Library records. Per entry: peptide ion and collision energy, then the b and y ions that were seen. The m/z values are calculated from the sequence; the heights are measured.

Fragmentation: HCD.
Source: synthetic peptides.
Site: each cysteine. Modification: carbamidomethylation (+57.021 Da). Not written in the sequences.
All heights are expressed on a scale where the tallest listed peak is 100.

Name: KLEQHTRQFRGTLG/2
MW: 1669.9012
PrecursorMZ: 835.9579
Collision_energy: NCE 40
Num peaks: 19
189.123 17 y2
242.186 27 b2
371.229 25 b3
499.287 14 b4
503.294 27 y5
584.815 9 b9(2+)
586.818 30 y10(2+)
636.346 34 b5
650.362 34 y6
650.847 100 y11(2+)
662.865 34 b10(2+)
691.376 9 b11(2+)
715.368 28 y12(2+)
737.394 11 b6
771.910 19 y13(2+)
778.421 47 y7
893.495 23 b7
1021.554 11 b8
1035.569 11 y9

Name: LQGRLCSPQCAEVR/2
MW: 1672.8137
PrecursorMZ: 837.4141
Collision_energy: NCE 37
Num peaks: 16
175.119 69 y1
242.150 26 b2
274.187 100 y2
455.272 20 b4
474.267 9 y4
520.769 9 b9(2+)
634.298 7 y5
716.843 7 y12(2+)
780.872 7 y13(2+)
815.419 19 b7
859.409 41 y7
946.441 31 y8
1040.531 20 b9
1106.472 34 y9
1219.556 39 y10
1400.641 30 b12

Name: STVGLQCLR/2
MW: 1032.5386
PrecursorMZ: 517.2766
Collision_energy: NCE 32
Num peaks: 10
175.119 6 y1
189.087 20 b2
288.203 3 y2
345.177 6 b4
423.237 9 y7(2+)
448.234 13 y3
576.292 32 y4
689.376 15 y5
746.398 100 y6
845.466 30 y7

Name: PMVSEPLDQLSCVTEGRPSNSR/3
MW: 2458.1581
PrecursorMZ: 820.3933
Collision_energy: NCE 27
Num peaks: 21
175.119 1 y1
229.101 30 b2
328.169 15 b3
387.204 2 y7(2+)
415.201 4 b4
544.244 8 b5
560.279 2 y5
631.799 1 y11(2+)
675.315 3 y12(2+)
731.857 4 y13(2+)
773.401 2 y7
795.886 16 y14(2+)
853.400 5 y15(2+)
869.407 1 b8
909.942 5 y16(2+)
950.451 2 b17(2+)
958.468 100 y17(2+)
1022.989 12 y18(2+)
1066.505 56 y19(2+)
1116.040 43 y20(2+)
1181.560 10 y21(2+)

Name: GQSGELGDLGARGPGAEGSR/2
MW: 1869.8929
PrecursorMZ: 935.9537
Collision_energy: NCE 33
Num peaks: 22
175.119 9 y1
186.087 4 b2
273.119 1 b3
319.172 18 y3
459.183 2 b5
507.757 2 y11(2+)
564.299 100 y12(2+)
572.267 2 b6
621.813 3 y13(2+)
650.324 1 y14(2+)
673.326 6 y7
706.866 17 y15(2+)
712.350 2 b16(2+)
730.348 16 y8
744.316 5 b8
799.898 3 y17(2+)
843.414 4 y18(2+)
907.443 2 y19(2+)
1127.592 5 y12
1141.560 5 b12
1198.581 2 b13
1552.735 4 b17

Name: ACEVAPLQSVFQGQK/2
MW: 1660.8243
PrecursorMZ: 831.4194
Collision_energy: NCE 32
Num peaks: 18
147.113 3 y1
232.075 40 b2
332.193 9 y3
361.118 58 b3
460.186 25 b4
460.251 8 y4
531.223 7 b5
566.311 11 y10(2+)
601.830 4 y11(2+)
607.320 24 y5
706.388 6 y6
793.420 17 y7
921.479 11 y8
1034.563 5 y9
1131.616 100 y10
1202.653 36 y11
1301.721 8 y12
1430.764 5 y13

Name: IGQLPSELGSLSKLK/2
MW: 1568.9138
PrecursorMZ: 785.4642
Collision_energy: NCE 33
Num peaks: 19
147.113 4 y1
171.113 7 b2
260.197 4 y2
299.171 100 b3
388.292 3 y3
412.255 11 b4
475.324 7 y4
579.840 19 y11(2+)
588.408 3 y5
636.382 8 y12(2+)
675.440 3 y6
725.383 1 b7
728.922 3 y14(2+)
732.461 12 y7
845.545 9 y8
974.588 4 y9
1061.620 9 y10
1158.673 95 y11
1271.757 7 y12

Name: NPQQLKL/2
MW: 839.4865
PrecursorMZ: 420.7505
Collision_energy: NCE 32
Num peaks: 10
132.102 86 y1
212.103 18 b2
260.197 99 y2
340.162 20 b3
363.729 100 y6(2+)
373.281 27 y3
468.220 17 b4
501.340 37 y4
629.398 21 y5
726.451 19 y6

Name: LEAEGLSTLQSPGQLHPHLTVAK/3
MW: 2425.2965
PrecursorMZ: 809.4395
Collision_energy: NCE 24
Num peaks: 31
147.113 2 y1
218.150 3 y2
243.134 46 b2
314.171 22 b3
317.218 2 y3
418.266 2 y4
443.214 12 b4
500.235 11 b5
531.350 2 y5
600.846 2 y11(2+)
613.319 16 b6
649.372 25 y12(2+)
692.888 35 y13(2+)
700.351 6 b7
756.918 27 y14(2+)
765.462 15 y7
801.399 5 b8
813.460 26 y15(2+)
863.984 38 y16(2+)
902.521 4 y8
907.500 100 y17(2+)
914.483 4 b9
964.042 15 y18(2+)
992.552 60 y19(2+)
1042.542 3 b10
1057.074 22 y20(2+)
1092.592 42 y21(2+)
1129.573 1 b11
1157.114 4 y22(2+)
1297.738 8 y12
1384.770 4 y13